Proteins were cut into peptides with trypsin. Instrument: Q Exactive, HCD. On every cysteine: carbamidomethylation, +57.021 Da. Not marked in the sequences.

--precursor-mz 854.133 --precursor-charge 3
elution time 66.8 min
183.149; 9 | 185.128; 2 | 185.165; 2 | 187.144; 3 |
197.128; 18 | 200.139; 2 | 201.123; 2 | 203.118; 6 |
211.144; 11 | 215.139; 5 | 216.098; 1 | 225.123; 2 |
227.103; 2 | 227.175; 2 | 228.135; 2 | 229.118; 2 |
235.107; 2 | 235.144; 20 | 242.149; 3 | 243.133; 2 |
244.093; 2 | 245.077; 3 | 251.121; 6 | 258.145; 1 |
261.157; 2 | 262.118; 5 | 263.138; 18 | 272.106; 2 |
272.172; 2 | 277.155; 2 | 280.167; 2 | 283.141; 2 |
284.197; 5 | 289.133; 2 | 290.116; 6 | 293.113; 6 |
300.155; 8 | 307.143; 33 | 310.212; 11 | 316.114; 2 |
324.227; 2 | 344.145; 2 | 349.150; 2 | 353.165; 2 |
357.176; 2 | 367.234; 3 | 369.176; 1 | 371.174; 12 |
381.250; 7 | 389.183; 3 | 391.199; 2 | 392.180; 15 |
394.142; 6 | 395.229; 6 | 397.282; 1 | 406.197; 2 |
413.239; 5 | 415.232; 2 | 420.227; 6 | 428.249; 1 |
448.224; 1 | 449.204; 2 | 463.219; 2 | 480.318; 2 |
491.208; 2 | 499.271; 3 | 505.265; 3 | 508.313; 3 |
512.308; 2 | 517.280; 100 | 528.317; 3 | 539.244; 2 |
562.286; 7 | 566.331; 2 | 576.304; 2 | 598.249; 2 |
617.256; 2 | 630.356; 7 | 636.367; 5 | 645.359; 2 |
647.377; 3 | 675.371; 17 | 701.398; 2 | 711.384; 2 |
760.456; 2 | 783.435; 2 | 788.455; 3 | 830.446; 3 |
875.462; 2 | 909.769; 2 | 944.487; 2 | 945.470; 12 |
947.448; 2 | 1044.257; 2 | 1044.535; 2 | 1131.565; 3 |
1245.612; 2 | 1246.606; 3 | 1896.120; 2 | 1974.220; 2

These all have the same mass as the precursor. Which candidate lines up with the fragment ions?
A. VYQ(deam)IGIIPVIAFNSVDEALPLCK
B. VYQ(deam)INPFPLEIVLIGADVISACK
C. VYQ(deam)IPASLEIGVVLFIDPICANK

Which one? A, VYQ(deam)IGIIPVIAFNSVDEALPLCK.

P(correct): 0.99
Annotated peaks: 307.143 (y2 +CK), 420.227 (y3 +L), 517.280 (y4 +P), 701.398 (y6 +AL), 830.446 (y7 +E), 945.470 (y8 +D), 1044.535 (y9 +V), 1131.565 (y10 +S), 1245.612 (y11 +N), 263.138 (b2 +VY), 392.180 (b3 +Q(deam)), 505.265 (b4 +I), 562.286 (b5 +G), 675.371 (b6 +I), 788.455 (b7 +I), 289.133 (y2-H2O), 290.116 (y2-NH3), 499.271 (y4-H2O), 235.144 (a2), 647.377 (a6), 760.456 (a7), 183.149 (int. IP-CO), 185.128 (int. IA), 197.128 (int. PV), 211.144 (int. IP), 215.139 (int. Q(deam)I-CO), 227.175 (int. II), 243.133 (int. Q(deam)I), 245.077 (int. DE), 262.118 (int. FN), 284.197 (int. IGI), 293.113 (int. YQ(deam)), 300.155 (int. Q(deam)IG), 310.212 (int. IPV), 316.114 (int. DEA), 324.227 (int. IIP), 344.145 (int. VDE), 349.150 (int. FNS), 371.174 (int. PLC), 381.250 (int. GIIP), 397.282 (int. IGII), 406.197 (int. YQ(deam)I), 413.239 (int. Q(deam)IGI), 463.219 (int. YQ(deam)IG), 528.317 (int. PVIAF), 1246.606 (y11 isotope)